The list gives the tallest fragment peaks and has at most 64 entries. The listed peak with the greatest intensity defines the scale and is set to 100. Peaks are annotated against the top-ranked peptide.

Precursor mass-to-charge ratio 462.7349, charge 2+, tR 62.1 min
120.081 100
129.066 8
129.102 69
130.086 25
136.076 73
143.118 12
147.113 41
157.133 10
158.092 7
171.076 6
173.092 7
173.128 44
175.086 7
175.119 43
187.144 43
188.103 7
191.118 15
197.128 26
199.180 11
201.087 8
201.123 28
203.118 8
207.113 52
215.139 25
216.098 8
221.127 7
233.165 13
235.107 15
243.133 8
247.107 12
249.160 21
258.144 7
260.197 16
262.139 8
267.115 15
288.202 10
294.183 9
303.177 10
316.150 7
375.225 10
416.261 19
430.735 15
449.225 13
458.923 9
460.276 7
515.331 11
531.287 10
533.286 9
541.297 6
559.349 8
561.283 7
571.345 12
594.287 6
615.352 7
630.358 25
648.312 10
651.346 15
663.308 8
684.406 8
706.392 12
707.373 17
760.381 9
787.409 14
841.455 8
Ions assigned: y1 +R = 175.119, y2 +Q = 303.177, y3 +L = 416.261, y4 +V = 515.331, y5 +D = 630.358, y1-NH3 = 158.092, a2 = 267.115, precursor-CH4SO++ = 430.735, imm. F = 120.081
Putative peptide: M(+15.99)FDVLQR, probability 99%
PTMs: oxidation on M1 | Formula: C40H65N11O12S | Theoretical neutral mass: 923.4535 Da | Precursor error: +1.9 ppm | Share of listed intensity explained: 22% | Bond coverage: 5 of 6 | Protein match: Apoptosis-stimulating of p53 protein 2 (TP53BP2, Q13625) | Species: Homo sapiens | Stretches of unproven order: M1-F2

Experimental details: Organism of origin: Homo sapiens. The sample: strain: SUM159; material: cancer cells; resistance: MZ1-resistant; extract: total proteome. Cleaved with trypsin. Fragmentation was done with HCD.